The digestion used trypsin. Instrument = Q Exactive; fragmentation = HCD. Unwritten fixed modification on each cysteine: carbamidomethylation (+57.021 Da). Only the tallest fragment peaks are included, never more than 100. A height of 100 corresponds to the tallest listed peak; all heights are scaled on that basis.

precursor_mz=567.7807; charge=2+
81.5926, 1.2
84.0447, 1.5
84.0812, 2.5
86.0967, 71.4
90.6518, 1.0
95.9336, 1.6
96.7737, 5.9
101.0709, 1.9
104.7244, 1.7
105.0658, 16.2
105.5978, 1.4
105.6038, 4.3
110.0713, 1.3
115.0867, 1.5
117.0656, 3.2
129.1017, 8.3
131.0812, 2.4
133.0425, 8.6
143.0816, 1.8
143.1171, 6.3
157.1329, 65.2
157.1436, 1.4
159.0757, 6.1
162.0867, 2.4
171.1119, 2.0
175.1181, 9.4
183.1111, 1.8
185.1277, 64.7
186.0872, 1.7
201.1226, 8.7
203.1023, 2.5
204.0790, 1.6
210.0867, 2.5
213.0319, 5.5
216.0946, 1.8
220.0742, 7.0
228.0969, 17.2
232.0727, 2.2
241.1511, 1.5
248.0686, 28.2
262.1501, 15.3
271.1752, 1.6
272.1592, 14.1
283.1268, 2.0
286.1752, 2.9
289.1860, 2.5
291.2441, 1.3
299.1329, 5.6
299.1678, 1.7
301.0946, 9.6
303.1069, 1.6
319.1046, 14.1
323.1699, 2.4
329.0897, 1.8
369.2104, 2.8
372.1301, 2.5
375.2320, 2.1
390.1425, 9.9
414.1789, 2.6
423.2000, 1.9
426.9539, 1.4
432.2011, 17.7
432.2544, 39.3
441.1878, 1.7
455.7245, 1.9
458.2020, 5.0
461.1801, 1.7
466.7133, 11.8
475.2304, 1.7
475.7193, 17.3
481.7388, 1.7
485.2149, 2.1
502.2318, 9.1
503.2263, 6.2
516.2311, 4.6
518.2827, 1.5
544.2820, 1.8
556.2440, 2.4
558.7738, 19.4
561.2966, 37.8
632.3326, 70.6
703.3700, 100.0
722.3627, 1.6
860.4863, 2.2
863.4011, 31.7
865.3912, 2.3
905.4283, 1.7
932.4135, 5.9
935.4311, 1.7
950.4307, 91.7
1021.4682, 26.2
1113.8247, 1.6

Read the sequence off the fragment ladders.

From precursor m/z 567.7807 and charge 2+, the neutral mass comes to 1133.547 Da.

y ions in order from the C-terminus, measured from water plus a proton (19.018):
y1 175.1181: +156.1003 = R
y2 262.1501: +87.0320 = S
y3 375.2320: +113.0819 = L/I
y4 432.2544: +57.0224 = G
y5 561.2966: +129.0422 = E
y6 632.3326: +71.0360 = A
y7 703.3700: +71.0374 = A
y8 863.4011: +160.0311 = C(+57.02)
y9 950.4307: +87.0296 = S
y10 1021.4682: +71.0375 = A
Remainder from the last y ion to MH+: 113.09 = L/I

b series read N-terminus first; origin at a proton (1.007):
b2 185.1277: +184.1204 = a gap that could be A + L/I
b3 272.1592: +87.0315 = S
b5 503.2263: +231.0671 = a gap that could be A + C(+57.02)

Peptide match LASCAAEGLSR; calc. mass 1133.550 Da. The masses do not tell L from I, so that choice is not read from the ladders.

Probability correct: 99%
Fragment assignments:
ion	m/z
y7	703.3700
y9	950.4307
imm(L/I)	86.0967
y6	632.3326
a2	157.1329
b2	185.1277
y4	432.2544
y5	561.2966
y8	863.4011
int. SC	248.0686
y10	1021.4682
prec-H2O(2+)	558.7738
y8(2+)	432.2011
y9(2+)	475.7193
y2	262.1501
b3	272.1592
int. ASC	319.1046
y9-H2O(2+)	466.7133
int. ASCA	390.1425
int. ASC-H2O	301.0946
y1	175.1181
y10-H2O(2+)	502.2318
int. LS	201.1226
imm(C(cam))	133.0425
int. SC-CO	220.0742
int. GL-CO	143.1171
b5	503.2263
int. AS	159.0757
y9-H2O	932.4135
b4-H2O	414.1789
int. AS-CO	131.0812
int. CA	232.0727
b5-H2O	485.2149
y3	375.2320
int. GL	171.1119
y8-H2O(2+)	423.2000
int. LS-H2O	183.1111
int. AA	143.0816
a5	475.2304
int. CA-CO	204.0790
int. AA-CO	115.0867
imm(E-H2O)	84.0447